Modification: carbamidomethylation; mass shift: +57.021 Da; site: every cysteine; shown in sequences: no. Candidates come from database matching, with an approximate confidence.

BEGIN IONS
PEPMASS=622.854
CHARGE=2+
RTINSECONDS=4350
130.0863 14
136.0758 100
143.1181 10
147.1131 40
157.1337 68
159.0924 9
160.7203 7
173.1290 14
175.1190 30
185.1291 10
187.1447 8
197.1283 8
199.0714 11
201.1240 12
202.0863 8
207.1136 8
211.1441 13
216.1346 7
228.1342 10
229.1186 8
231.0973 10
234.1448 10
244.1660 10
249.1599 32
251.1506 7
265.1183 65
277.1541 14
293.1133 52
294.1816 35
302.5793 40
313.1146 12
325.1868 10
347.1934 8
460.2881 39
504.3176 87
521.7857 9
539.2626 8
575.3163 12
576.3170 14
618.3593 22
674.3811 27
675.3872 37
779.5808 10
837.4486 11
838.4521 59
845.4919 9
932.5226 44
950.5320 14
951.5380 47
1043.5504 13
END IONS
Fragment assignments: y1-NH3+ (130.09) | y1+ (147.11) | a2+ (157.13) | b2+ (185.13) | internal PL (211.14) | internal NL (228.13) | y2-NH3+ (277.15) | y2+ (294.18) | internal LNP (325.19) | y4+ (504.32) | y9-H2O++ (521.79) | y5+ (618.36) | b8+ (838.45) | y7+ (845.49) | y8+ (932.52) | b9+ (951.54) | y9-NH3+ (1043.55)
Proposed sequence: AIQSNLNPLFK
Confidence in the match: very strong
Molecular formula: C57H93N15O16 | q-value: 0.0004 | Precursor neutral mass: 1243.693 Da

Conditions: Sample source (organism): Cajanus cajan. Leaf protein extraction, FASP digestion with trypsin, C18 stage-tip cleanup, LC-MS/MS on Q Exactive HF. Experimental condition: material: leaf. The proteins had been digested by trypsin. Measurements were performed with Q Exactive HF as the instrument.